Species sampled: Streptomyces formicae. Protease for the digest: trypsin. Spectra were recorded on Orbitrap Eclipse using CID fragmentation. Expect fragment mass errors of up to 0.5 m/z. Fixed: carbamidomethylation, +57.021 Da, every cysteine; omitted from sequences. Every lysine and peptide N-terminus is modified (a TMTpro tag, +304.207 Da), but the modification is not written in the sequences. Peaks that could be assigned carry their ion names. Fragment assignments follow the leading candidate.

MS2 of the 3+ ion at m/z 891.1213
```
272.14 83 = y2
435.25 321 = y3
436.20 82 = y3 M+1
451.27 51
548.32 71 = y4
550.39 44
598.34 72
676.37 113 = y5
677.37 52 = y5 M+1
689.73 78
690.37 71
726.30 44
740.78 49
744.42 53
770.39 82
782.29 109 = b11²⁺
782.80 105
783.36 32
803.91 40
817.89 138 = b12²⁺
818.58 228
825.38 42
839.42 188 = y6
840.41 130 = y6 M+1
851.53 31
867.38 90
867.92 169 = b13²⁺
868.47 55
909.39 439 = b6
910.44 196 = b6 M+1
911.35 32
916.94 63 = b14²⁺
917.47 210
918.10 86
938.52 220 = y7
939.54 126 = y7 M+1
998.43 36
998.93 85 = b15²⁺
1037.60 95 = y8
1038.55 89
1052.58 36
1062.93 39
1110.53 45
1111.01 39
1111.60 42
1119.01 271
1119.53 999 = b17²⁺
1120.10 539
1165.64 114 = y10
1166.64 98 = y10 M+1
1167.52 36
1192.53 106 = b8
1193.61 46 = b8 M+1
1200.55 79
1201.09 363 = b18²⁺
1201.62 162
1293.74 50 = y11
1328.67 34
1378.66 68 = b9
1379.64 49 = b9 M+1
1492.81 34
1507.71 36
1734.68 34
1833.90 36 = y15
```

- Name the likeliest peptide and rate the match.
  TTDDTAPWWQGAVVYQIYPR
Match confidence: 0.99
Competing matches: none close

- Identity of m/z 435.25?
  m/z 435.25 = y3; the last 3 residues (YPR), charge 1+.

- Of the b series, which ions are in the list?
  b6, b8, b9, b11, b12, b13, b14, b15, b17 and b18.

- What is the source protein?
  Alpha-glucosidase/glycosyl hydrolase (KY5_0699, A0A291Q2K4), residues 2 to 21.